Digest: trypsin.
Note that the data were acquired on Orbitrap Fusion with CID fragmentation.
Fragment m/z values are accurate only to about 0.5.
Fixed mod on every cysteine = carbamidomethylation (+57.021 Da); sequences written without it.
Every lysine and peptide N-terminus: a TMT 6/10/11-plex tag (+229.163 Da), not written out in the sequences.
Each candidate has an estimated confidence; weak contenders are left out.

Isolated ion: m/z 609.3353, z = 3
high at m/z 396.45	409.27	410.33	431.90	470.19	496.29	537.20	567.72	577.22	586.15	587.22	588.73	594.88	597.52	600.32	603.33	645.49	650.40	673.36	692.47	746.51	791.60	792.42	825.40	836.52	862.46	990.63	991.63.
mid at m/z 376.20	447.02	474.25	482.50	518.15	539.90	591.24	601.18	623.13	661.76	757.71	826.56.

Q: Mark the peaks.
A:
y3 +PHR 409.27
y4 +Q 537.20
y5 +L 650.40
y6 +W 836.52
y9²⁺ +VAQ 567.72
b4 692.47
b5 +V 791.60
b6 +A 862.46
b6²⁺ 431.90
b7 +Q 990.63
b8²⁺ +W 588.73
b9²⁺ +L 645.49
parent-H2O³⁺ 603.33
y3 13C 410.33
b5 13C 792.42
b7 13C 991.63

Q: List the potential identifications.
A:
#1 LDSFVAQWLQPHR (prob. 0.99)

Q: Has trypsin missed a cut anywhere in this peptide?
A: Zero.